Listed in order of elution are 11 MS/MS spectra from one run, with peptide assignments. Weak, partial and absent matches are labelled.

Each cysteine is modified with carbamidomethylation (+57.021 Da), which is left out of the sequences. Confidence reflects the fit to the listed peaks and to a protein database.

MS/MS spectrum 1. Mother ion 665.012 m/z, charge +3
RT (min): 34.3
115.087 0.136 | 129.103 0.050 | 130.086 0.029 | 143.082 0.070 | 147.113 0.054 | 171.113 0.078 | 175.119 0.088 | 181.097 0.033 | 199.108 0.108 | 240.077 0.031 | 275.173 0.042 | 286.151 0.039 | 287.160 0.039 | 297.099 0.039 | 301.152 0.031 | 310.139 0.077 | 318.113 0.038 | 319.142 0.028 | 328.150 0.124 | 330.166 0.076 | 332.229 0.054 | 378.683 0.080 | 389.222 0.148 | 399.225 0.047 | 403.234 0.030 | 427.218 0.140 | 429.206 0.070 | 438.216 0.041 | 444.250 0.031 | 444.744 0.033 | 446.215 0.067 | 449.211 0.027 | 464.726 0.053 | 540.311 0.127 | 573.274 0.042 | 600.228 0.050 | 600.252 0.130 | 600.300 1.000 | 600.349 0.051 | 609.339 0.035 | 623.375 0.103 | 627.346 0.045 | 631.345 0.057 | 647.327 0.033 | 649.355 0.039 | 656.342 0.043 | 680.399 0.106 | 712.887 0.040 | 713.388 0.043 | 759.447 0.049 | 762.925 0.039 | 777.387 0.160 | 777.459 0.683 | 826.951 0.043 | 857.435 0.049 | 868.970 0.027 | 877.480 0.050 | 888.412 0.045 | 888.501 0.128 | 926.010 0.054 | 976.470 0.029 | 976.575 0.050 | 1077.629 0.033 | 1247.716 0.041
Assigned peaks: a2 at 115.087, y1-H2O at 129.103, y1-NH3 at 130.086, b2 at 143.082, y1 at 147.113, y3 at 332.229, y8^2 at 389.222, y9-NH3^2 at 444.744, y13-H2O^2 at 647.327
Interpretation: AAPTEVLSM[+15.9949]TAQPGPGHGKK [0.60]

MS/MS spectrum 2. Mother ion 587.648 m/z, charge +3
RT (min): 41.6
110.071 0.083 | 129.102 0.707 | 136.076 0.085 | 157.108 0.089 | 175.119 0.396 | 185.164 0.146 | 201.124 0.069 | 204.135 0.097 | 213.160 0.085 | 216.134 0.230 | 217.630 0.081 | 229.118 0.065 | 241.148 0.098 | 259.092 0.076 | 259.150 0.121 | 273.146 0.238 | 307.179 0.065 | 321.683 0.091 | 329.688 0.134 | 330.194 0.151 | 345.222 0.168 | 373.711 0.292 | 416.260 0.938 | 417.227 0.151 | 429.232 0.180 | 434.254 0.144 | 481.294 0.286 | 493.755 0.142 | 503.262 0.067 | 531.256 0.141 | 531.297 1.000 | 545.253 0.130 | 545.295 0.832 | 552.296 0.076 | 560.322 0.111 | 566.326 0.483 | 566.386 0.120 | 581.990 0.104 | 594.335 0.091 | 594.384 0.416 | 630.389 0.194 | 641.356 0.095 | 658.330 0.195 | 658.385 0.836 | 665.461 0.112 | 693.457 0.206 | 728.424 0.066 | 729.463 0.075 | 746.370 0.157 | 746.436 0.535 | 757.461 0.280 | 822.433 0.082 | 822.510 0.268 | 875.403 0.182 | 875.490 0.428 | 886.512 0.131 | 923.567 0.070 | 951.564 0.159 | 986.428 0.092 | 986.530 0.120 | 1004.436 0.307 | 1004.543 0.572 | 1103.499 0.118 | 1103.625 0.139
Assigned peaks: y1-H2O at 157.108, y1 at 175.119, b4^2 at 273.146, y6-NH3^2 at 321.683, b5^2 at 329.688, y6^2 at 330.194, y3 at 345.222, y7^2 at 373.711, y4 at 416.260, b3 at 417.227, y8-H2O^2 at 429.232
Interpretation: RM[+15.9949]LQLVEESKDAGIR [0.99]
Modified residues: oxidation on M2
Source protein: Synaptosomal-associated protein 25 (SNAP25, P60880)
Taxon: Homo sapiens
Residues whose order the peaks leave open: R1-L3, V6-E8, K10-D11, G13-I14

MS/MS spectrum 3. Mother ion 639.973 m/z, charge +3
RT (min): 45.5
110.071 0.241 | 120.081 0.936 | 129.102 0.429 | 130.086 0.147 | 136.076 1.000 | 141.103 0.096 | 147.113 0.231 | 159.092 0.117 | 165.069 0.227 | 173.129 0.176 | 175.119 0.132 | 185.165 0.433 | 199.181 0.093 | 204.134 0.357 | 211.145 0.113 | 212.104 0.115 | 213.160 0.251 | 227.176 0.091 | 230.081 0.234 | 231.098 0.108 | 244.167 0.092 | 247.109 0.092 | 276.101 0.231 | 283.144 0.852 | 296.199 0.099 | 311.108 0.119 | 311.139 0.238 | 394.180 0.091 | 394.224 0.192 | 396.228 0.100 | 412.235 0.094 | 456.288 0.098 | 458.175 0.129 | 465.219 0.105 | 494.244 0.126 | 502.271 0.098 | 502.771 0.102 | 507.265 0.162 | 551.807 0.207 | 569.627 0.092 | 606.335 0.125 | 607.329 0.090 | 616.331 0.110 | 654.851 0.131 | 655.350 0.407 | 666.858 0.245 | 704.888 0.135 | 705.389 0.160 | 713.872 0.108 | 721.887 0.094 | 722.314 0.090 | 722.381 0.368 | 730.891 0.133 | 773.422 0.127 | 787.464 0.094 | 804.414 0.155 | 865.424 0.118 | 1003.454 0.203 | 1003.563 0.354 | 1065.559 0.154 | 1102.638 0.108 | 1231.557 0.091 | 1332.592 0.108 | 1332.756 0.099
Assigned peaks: immonium F at 120.081, y1-H2O at 129.102, y1-NH3 at 130.086, immonium Y at 136.076, y1 at 147.113, y2 at 204.134, a2 at 283.144, b2 at 311.139, b3-CH4SO at 394.180, y7^2 at 394.224, b3 at 458.175
Interpretation: FYM[+15.9949]QTEVSELRGQEGK [0.90]
Modified residues: oxidation on M3
Source protein: Apoptosis-inducing factor 3 (AIFM3, Q96NN9)
Taxon: Homo sapiens
Residues whose order the peaks leave open: F1-Y2, Q4-E9, L10-E14

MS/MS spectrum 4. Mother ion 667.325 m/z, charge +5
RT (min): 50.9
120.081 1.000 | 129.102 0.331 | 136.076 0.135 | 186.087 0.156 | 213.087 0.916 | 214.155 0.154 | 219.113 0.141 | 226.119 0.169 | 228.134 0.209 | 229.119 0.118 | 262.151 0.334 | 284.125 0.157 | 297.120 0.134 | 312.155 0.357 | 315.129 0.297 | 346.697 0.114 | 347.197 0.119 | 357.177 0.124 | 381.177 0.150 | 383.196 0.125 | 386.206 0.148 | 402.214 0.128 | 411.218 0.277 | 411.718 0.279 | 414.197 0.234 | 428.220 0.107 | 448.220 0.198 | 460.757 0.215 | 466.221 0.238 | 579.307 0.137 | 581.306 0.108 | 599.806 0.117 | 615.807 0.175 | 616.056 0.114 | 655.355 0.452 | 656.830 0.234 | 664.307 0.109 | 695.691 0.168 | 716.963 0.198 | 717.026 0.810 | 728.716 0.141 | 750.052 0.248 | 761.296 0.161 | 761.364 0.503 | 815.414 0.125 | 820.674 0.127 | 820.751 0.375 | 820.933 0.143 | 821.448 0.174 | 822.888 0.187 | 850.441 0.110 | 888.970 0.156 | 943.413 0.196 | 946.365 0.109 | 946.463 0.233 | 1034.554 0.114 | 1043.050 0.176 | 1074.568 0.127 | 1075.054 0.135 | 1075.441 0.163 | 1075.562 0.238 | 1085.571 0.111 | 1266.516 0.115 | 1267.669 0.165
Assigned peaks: immonium F at 120.081, b3 at 186.087, y2 at 262.151, b4-H2O at 297.120, b4 at 315.129, y7^2 at 381.177, a5 at 386.206, b5 at 414.197, y4 at 448.220, b23^3 at 815.414
Interpretation: GGAEVQIFAPDVPQM[+15.9949]HVIDHTKGQPSEGESR [0.60]

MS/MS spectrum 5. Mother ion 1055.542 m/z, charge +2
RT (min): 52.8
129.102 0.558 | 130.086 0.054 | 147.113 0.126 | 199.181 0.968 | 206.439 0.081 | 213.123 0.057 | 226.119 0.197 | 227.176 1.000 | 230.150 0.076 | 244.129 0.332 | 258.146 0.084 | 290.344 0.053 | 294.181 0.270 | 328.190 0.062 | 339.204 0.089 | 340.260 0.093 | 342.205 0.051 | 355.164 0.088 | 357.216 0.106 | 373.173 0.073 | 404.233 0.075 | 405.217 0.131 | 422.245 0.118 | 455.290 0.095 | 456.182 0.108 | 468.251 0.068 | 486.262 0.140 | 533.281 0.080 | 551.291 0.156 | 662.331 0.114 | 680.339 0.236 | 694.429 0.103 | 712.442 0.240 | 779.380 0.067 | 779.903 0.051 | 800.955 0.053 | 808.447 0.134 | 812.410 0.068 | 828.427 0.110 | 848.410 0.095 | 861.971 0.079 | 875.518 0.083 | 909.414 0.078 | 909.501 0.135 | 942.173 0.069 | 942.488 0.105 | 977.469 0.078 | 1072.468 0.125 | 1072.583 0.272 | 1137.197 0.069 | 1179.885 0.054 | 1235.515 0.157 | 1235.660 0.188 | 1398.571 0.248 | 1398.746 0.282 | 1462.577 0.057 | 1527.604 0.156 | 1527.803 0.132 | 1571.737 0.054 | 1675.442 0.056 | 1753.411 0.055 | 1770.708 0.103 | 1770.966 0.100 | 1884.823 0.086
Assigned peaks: y1-H2O at 129.102, y1-NH3 at 130.086, y1 at 147.113, a2 at 199.181, b2 at 227.176, y2 at 294.181, b3 at 340.260, internal IID at 342.205, internal DKE-H2O at 355.164, internal IDK at 357.216, internal DKE at 373.173, y3-H2O at 404.233, y3-NH3 at 405.217, y3 at 422.245, b4 at 455.290, y4-H2O at 533.281, y4 at 551.291
Interpretation: IIIDKEYYYTKEEQFK [0.90]
Modified residues: none
Source protein: COP9 signalosome complex subunit 6 (COPS6, Q7L5N1)
Taxon: Homo sapiens
Residues whose order the peaks leave open: K5-E12

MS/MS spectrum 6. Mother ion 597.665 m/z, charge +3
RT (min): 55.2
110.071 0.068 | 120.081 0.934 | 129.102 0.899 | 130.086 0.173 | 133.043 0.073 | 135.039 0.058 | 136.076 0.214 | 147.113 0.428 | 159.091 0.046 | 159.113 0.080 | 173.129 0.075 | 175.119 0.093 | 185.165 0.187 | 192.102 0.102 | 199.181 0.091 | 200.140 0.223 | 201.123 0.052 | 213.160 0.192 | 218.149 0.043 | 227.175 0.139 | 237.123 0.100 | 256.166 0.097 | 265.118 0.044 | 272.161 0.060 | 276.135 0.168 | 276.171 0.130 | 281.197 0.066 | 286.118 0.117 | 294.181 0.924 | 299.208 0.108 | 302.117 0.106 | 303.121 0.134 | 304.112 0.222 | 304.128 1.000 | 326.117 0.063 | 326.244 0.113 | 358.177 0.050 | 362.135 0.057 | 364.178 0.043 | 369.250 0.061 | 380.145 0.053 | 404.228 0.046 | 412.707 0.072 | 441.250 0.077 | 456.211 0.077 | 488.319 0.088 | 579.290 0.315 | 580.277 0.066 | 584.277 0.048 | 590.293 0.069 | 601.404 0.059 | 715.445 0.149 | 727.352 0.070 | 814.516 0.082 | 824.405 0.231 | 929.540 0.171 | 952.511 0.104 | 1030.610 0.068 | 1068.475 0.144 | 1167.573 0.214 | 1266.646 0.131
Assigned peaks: immonium H at 110.071, y1-H2O at 129.102, y1-NH3 at 130.086, y1 at 147.113, immonium W at 159.091, b2 at 200.140, y2-NH3 at 201.123, y2 at 218.149, b3-H2O at 281.197, b3 at 299.208, y6^2 at 364.178, y3 at 404.228, y7^2 at 412.707, y10^2 at 584.277, y5 at 590.293, y6 at 727.352, y7 at 824.405, y9 at 1068.475
Interpretation: AKVLLVVDEPHADWAK [0.99]
Modified residues: none
Source protein: Synapsin-2 (SYN2, Q92777)
Taxon: Homo sapiens
Residues whose order the peaks leave open: A1-K2, L4-V6, D8-E9, A12-D13

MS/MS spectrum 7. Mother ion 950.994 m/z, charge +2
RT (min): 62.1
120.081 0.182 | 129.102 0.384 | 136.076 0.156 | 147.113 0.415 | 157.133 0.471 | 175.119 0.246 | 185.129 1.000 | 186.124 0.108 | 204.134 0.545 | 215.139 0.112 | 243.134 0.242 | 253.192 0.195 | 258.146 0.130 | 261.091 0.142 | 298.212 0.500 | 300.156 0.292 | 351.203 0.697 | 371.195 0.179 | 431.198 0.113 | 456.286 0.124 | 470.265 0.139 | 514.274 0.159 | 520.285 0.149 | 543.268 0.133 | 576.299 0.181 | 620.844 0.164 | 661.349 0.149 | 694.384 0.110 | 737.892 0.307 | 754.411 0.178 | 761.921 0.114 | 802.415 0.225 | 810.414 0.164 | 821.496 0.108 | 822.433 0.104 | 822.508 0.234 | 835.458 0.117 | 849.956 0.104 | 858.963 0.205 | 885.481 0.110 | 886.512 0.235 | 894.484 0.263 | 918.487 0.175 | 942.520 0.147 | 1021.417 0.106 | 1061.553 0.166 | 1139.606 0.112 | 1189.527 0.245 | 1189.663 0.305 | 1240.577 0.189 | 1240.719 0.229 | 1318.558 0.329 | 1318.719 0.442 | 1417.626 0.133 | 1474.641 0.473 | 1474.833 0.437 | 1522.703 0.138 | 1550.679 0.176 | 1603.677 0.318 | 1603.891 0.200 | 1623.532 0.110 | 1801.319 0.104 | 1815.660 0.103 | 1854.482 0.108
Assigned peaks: immonium F at 120.081, y1-H2O at 129.102, immonium Y at 136.076, y1 at 147.113, a2 at 157.133, b2 at 185.129, y2-H2O at 186.124, y2 at 204.134, b3 at 298.212, internal LEG at 300.156, y3 at 351.203, internal ALEG at 371.195, b7-H2O at 694.384
Interpretation: LALEGVEKERDFYFGK [0.90]
Modified residues: none
Source protein: Microtubule-associated protein RP/EB family member 2 (MAPRE2, Q15555)
Taxon: Homo sapiens
Residues whose order the peaks leave open: L1-A2, E4-Y13

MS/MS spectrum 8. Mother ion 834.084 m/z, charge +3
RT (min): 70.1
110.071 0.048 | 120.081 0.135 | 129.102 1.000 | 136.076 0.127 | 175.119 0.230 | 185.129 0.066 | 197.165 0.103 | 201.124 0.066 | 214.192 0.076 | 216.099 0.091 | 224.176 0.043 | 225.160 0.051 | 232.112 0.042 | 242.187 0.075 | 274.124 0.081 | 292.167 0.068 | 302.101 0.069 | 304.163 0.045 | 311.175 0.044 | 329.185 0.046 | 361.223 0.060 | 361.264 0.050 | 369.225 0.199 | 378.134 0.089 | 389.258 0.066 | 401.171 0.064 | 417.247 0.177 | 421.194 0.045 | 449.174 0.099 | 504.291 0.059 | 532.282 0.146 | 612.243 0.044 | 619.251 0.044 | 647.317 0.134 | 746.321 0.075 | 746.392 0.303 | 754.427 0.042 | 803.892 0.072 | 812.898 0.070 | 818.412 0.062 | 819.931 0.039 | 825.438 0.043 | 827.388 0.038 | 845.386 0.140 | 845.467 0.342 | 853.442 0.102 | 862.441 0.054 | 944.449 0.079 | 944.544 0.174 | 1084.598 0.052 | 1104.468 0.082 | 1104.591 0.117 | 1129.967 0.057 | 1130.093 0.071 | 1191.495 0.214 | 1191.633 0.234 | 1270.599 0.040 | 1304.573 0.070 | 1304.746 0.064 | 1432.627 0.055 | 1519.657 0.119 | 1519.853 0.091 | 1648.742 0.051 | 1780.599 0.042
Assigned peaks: immonium F at 120.081, immonium Y at 136.076, y1 at 175.119, a2 at 214.192, b2-H2O at 224.176, b2-NH3 at 225.160, b2 at 242.187, y2 at 304.163, a3 at 361.264, b3 at 389.258, y3 at 417.247, b4 at 504.291, y4 at 532.282
Interpretation: KIFDDAYKSQLSCVVVDDIER [0.90]
Modified residues: only the fixed ones
Source protein: Vesicle-fusing ATPase (NSF, P46459)
Taxon: Homo sapiens
Residues whose order the peaks leave open: K1-I2, D5-D17

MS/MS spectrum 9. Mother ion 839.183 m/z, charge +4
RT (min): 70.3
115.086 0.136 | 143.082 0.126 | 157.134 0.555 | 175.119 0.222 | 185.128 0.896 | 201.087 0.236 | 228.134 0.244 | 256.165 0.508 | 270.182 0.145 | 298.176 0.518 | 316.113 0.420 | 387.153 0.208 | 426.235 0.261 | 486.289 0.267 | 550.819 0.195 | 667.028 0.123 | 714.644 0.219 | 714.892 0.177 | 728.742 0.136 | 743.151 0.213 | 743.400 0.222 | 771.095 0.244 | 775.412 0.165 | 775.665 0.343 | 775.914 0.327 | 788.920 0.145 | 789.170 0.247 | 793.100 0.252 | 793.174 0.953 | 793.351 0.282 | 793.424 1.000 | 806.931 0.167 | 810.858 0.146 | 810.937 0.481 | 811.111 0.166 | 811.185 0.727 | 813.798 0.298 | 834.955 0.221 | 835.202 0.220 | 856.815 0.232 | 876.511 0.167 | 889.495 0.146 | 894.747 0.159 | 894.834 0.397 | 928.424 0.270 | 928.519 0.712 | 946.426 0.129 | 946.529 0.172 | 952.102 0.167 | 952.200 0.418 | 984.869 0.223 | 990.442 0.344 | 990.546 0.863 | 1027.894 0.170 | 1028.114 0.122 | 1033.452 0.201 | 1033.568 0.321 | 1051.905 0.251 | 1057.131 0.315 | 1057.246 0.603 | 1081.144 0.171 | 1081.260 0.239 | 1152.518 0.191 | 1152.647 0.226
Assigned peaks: a2 at 157.134, y1 at 175.119, b2 at 185.128, b3 at 256.165, y8^2 at 486.289
Interpretation: LAAEDATNEKQALQGEREGLEETLRNLQAR [0.60]

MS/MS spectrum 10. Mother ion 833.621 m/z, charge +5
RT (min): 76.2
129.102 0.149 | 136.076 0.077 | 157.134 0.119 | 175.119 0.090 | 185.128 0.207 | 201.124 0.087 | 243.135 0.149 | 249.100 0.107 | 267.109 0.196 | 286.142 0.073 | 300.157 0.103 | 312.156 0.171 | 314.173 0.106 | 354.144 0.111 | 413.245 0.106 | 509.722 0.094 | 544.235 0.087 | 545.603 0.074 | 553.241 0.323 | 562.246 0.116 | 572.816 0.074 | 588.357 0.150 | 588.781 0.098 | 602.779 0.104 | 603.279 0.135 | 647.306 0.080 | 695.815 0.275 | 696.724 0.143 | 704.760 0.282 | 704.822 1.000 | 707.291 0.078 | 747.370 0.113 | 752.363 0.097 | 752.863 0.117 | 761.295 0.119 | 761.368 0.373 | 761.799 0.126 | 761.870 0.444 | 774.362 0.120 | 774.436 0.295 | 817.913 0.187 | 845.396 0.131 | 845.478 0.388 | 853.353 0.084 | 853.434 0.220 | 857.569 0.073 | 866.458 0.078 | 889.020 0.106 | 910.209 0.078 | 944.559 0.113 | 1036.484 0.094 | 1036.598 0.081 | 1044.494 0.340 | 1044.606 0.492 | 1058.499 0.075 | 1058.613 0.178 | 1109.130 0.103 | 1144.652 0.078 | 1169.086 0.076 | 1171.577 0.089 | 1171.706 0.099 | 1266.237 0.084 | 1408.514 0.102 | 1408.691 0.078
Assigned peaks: immonium Y at 136.076, b2-H2O at 249.100, b3 at 354.144, b9-H2O^2 at 509.722, b15^3 at 545.603, b10-H2O^2 at 553.241, b10^2 at 562.246, y6 at 588.357, b11-H2O^2 at 602.779, b11-H2O^2 iso1 at 603.279, b12^2 at 647.306, b13-H2O^2 at 695.815, y20^3 at 696.724, b13^2 at 704.822, b6 at 707.291
Interpretation: EHSSEHVTESVADLLALEEPVDYKQSVLNVAGEAGGKQK [0.60]

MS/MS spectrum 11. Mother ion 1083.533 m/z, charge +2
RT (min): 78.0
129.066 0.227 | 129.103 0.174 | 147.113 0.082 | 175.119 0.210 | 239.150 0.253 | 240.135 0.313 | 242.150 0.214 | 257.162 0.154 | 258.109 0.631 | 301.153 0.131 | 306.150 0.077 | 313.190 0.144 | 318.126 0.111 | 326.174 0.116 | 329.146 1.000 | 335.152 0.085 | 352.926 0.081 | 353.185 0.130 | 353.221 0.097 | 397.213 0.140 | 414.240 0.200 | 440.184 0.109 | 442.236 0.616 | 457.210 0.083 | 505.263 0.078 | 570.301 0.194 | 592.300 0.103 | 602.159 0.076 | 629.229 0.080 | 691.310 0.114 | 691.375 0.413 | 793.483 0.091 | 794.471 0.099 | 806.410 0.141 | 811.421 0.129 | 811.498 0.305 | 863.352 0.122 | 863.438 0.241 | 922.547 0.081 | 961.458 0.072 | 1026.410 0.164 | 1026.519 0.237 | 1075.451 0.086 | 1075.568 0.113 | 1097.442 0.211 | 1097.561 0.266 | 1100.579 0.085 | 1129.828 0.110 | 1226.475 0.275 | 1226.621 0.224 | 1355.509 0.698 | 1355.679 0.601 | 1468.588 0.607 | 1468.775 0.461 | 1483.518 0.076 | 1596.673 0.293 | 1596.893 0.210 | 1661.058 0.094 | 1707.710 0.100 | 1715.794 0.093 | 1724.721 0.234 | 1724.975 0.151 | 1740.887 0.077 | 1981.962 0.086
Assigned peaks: b2 at 129.066, y1 at 175.119, b3 at 258.109, a4 at 301.153, internal ALQ at 313.190, y2-NH3 at 318.126, b4 at 329.146, y2 at 335.152, b5 at 442.236
Interpretation: GAEALQKIEEAYGDVSGLCR [0.90]
Modified residues: only the fixed ones
Source protein: Plasma membrane calcium-transporting ATPase 3 (ATP2B3, Q16720)
Taxon: Homo sapiens
Residues whose order the peaks leave open: G1-A2, Q6-L18

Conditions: The sample under study is from Homo sapiens. Conditions of this sample: clinical group: histologically normal; time: adult; material: frontal cortex; extract: basic reversed-phase peptide fractionation; method: basic reversed-phase fractionation, LTQ Orbitrap Elite; fraction: 16. The peptides come from proteins digested with trypsin. The fragmentation method was HCD.